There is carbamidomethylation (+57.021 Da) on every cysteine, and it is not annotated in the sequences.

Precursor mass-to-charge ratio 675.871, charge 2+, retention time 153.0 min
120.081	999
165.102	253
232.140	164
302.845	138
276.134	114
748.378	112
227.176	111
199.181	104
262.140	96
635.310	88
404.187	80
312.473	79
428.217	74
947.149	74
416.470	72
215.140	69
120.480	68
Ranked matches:
#1 FQTLLIEMLDK (90%)
Elemental formula: C62H103N13O18S
Monoisotopic mass: 1349.7265 Da
Explained intensity: 63%
Bond coverage: 4 of 10
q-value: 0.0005
Organism: Proteus mirabilis
Labelled peaks: 120.081 = immonium F; 199.181 = internal LL-CO; 215.140 = internal TL; 227.176 = internal LL; 262.140 = y2; 276.134 = b2; 635.310 = y5; 748.378 = y6

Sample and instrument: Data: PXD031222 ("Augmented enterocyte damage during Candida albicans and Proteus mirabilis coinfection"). The study covers Candida albicans and Proteus mirabilis HI4320. Recorded for this sample: strain: HI4320; medium: KBM cell culture medium; treatment: none (unconditioned medium); time: 5 h. Peptides were generated by digestion with trypsin. Data were collected on Q Exactive HF.